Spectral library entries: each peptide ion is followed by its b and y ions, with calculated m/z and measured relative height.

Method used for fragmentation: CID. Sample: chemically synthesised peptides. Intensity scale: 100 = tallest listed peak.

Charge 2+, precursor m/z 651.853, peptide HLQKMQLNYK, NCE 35
251.1503	52	b2+
310.1761	11	y2+
379.2088	11	b3+
383.7051	2	b6++
398.7047	1	y6++
424.2191	14	y3+
440.2471	2	b7++
462.7522	2	y7++
497.2686	3	b8++
507.3038	11	b4+
526.7815	3	y8++
537.3031	16	y4+
578.8002	26	b9++
583.3235	53	y9++
638.3443	7	b5+
665.3617	8	y5+
766.4028	11	b6+
796.4022	36	y6+
879.4869	17	b7+
924.4971	50	y7+
993.5298	20	b8+
1052.5558	100	y8+
1156.5931	7	b9+
1165.6398	15	y9+

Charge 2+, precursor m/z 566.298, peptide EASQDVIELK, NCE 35
201.0870	3	b2+
260.1969	35	y2+
288.1190	1	b3+
389.2395	86	y3+
416.1776	1	b4+
422.7424	10	y7++
466.2584	42	y8++
501.7769	2	y9++
502.3235	100	y4+
531.2045	4	b5+
601.3920	28	y5+
630.2729	4	b6+
716.4189	52	y6+
743.3570	7	b7+
844.4775	7	y7+
872.3996	6	b8+
931.5095	28	y8+
985.4836	6	b9+

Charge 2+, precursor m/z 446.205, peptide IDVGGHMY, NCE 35
182.0812	7	y1+
229.1183	49	b2+
313.1216	2	y2+
328.1867	16	b3+
332.1496	8	y6++
355.6682	2	b7++
385.2082	3	b4+
507.2020	9	y4+
564.2235	61	y5+
579.2885	3	b6+
663.2919	100	y6+
710.3290	7	b7+
778.3188	17	y7+

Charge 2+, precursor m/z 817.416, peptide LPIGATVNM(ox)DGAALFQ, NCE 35
294.1448	51	y2+
324.2282	4	b3+
407.2289	18	y3+
452.2867	4	b5+
478.2660	12	y4+
549.3031	2	y5+
606.3246	5	y6+
652.4028	19	b7+
721.3515	7	y7+
766.4457	16	b8+
868.3869	4	y8+
913.4811	7	b9+
982.4299	21	y9+
1028.5081	5	b10+
1081.4983	2	y10+
1085.5295	5	b11+
1156.5667	26	b12+
1182.5459	5	y11+
1227.6038	63	b13+
1310.6045	7	y13+
1340.6879	100	b14+
1487.7562	39	b15+